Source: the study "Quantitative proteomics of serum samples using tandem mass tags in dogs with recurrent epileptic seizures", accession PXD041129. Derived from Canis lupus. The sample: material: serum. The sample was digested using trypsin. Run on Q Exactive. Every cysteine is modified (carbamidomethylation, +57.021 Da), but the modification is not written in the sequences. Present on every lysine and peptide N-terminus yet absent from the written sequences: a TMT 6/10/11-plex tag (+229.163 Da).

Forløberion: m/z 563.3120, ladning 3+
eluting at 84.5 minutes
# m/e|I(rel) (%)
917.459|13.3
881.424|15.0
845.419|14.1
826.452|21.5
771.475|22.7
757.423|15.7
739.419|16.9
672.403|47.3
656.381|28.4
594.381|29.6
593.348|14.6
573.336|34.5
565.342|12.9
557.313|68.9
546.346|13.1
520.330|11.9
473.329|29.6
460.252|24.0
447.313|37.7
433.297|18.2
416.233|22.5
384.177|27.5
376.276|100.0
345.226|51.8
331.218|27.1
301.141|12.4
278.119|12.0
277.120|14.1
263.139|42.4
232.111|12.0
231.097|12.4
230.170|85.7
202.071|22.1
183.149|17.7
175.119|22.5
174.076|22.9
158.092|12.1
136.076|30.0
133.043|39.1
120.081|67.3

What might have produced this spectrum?
TPEVTCVVLDLGR
Chance of being right: 99%

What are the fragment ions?
C(cam) immonium 133.043, y1-NH3 158.092, y1 175.119, intact tag 230.170, b1 331.218, y3 345.226, y4 460.252, b3 557.313, y5 573.336, b4 656.381, y6 672.403, b5-H2O 739.419, b5 757.423, y7 771.475, b6 917.459

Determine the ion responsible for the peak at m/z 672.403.
m/z 672.403 represents y6, namely the last 6 residues (VLDLGR), charge 1+.

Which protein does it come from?
Ig-like domain-containing protein (A0A8I3RZS1), residues 274 to 286; it is shared, with other genes numbering 7.